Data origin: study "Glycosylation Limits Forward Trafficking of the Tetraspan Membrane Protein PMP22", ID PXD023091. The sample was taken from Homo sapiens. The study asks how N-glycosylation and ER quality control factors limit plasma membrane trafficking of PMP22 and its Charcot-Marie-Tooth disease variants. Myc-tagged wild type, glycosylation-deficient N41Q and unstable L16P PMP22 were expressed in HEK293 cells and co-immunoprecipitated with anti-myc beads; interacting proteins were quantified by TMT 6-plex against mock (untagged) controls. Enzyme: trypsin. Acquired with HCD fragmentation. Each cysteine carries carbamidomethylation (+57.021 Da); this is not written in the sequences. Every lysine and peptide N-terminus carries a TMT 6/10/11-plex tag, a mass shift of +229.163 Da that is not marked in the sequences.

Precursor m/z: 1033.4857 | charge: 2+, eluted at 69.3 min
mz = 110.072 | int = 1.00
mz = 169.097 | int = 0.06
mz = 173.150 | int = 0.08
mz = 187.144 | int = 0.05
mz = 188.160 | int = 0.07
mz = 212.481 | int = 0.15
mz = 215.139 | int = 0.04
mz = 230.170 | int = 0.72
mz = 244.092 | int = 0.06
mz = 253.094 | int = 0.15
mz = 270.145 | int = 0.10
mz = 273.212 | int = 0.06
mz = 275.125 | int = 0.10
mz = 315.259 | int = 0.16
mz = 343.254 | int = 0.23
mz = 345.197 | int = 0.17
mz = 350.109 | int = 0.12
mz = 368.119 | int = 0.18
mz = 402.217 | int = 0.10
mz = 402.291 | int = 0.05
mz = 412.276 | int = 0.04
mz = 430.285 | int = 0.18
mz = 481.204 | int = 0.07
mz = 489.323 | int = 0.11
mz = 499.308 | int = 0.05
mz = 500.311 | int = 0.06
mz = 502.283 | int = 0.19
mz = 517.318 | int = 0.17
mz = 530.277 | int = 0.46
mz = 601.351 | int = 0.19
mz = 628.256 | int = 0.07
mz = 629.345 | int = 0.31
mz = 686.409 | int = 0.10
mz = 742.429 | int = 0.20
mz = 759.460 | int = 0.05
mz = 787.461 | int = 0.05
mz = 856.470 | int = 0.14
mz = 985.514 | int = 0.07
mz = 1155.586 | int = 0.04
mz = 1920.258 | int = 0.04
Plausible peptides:
1. DGQVINETSQHHDDLE, very strong
Molecular formula: C82[13C]4H133N24[15N]O34
Theoretical neutral mass: 2064.9551 Da
Share of listed intensity explained: 68%
Neutral mass: 2064.957 Da
Order not shown by the fragments: T8-H11, H12-E16
Peak annotations:
immonium H: 110.072
intact tag: 230.170
internal NE: 244.092
internal HD: 253.094
internal HH: 275.125
b1: 345.197
internal HDD: 368.119
b2: 402.217
internal HDDL: 481.204
a3: 502.283
b3: 530.277
a4: 601.351
y5: 628.256
b4: 629.345
b5: 742.429
b6: 856.470
b7: 985.514
b9-H2O: 1155.586